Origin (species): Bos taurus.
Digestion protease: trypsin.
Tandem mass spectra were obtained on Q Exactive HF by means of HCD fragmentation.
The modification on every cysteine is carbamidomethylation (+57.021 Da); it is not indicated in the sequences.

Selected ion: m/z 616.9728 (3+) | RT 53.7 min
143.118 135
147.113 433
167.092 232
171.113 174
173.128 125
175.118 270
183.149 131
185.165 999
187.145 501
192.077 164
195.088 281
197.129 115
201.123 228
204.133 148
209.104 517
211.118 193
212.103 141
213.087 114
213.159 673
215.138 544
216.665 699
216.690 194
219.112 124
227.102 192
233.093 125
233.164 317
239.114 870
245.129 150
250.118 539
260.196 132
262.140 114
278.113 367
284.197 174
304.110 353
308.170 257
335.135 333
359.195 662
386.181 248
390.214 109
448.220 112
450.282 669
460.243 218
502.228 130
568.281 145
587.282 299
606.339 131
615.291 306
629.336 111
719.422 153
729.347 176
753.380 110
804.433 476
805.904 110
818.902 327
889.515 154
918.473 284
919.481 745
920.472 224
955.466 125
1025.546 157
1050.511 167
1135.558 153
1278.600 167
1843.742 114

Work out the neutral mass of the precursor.
The m/z less the proton mass (1.00728), all multiplied by 3, is 1847.897 Da.

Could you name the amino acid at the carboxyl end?
That is lysine (K).

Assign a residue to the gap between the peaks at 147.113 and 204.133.
Difference 57.020, in line with glycine (G) (residue mass 57.021).

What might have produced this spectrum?
THFAASVTDPERFWGK
Confidence: very strong, 99%
Also possible: n/a

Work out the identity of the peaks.
y1 (147.11), y2 (204.13), y3 (390.21), y7 (919.48), y7++ (460.24), y9 (1135.56), y9++ (568.28), y14++ (805.90), b2 (239.11), b3 (386.18), b6 (615.29), a2 (211.12), int. ASVT (359.20)